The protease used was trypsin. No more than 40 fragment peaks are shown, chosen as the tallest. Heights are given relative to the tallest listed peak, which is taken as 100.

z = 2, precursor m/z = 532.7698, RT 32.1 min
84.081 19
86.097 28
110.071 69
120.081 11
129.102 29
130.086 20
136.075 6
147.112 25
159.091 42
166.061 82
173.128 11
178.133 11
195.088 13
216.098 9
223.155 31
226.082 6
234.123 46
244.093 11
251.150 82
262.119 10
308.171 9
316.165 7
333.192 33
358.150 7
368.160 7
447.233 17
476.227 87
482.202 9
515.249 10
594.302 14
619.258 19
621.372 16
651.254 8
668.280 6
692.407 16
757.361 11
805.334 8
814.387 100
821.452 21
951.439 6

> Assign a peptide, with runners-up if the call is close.
IHGYFNWK
Conf.: 99%

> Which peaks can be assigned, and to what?
814.387 -> y6, 476.227 -> y7++, 251.150 -> b2, 110.071 -> imm. H, 234.123 -> internal FN-CO, 159.091 -> imm. W, 333.192 -> y2, 223.155 -> a2, 129.102 -> y1-H2O, 86.097 -> imm. L/I, 147.112 -> y1, 130.086 -> y1-NH3, 84.081 -> imm. K-NH3, 447.233 -> y3, 594.302 -> y4, 195.088 -> internal HG, 120.081 -> imm. F, 757.361 -> y5, 262.119 -> internal FN, 308.171 -> b3, 482.202 -> internal GYFN, 316.165 -> y2-NH3, 368.160 -> internal GYF, 358.150 -> internal HGY, 136.075 -> imm. Y, 951.439 -> y7

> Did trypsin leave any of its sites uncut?
None present.

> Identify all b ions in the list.
b2 and b3.